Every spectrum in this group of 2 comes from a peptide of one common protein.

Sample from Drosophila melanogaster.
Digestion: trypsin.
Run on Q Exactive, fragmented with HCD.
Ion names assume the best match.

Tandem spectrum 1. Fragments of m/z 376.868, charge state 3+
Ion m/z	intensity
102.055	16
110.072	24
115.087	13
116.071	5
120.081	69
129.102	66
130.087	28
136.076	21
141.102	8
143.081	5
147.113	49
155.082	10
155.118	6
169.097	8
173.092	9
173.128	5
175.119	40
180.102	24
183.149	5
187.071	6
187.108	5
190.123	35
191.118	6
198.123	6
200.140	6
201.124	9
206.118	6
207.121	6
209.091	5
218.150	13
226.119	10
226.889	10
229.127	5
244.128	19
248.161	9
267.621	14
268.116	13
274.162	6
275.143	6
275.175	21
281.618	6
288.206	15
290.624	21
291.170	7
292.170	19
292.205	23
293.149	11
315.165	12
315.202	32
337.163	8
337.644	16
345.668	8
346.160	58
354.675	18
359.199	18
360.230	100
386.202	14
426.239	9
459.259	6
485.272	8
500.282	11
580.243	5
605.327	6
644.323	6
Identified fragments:
102.055 → imm E
129.102 → y1-H2O
130.087 → y1-NH3
147.113 → y1
200.140 → y2-H2O
201.124 → y2-NH3
218.150 → y2
226.119 → b2-H2O
244.128 → b2
315.165 → b3
315.202 → y3
386.202 → b4
426.239 → y4-H2O
485.272 → b5
644.323 → y6
First choice: KDAAVAEEPAK
Match probability: 99%
Other candidates: none

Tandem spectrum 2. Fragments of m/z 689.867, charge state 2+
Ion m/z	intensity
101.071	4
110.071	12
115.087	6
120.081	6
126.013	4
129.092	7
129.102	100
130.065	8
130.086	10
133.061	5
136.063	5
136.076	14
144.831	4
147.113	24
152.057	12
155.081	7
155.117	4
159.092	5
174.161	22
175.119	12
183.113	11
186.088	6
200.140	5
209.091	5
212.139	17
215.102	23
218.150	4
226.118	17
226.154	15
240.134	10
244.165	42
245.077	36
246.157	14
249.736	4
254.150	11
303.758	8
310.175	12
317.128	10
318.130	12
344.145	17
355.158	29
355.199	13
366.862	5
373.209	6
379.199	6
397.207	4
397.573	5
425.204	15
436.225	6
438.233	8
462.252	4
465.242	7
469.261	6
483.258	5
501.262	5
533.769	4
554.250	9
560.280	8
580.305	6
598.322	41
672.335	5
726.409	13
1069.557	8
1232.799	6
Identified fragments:
101.071 → imm Q
129.102 → y1-H2O
130.086 → y1-NH3
147.113 → y1
183.113 → a2
226.154 → y2-H2O
244.165 → y2
310.175 → b3
344.145 → VDE internal
355.199 → y3-H2O
373.209 → y3
397.207 → a4
425.204 → b4
469.261 → y8-NH3²⁺
483.258 → y4-H2O
501.262 → y4
554.250 → b5
580.305 → y5-H2O
598.322 → y5
726.409 → y6
1069.557 → y9
First choice: (pyro)-QVVDEVKPQEPK
Match probability: 99%
Other candidates: none

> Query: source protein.
Protein bangles and beads (bnb, P29746).

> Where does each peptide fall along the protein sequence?
QVVDEVKPQEPK (176-187), KDAAVAEEPAK (230-240).

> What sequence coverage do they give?
The sequence coverage is 23 of 442 residues, equal to 5%.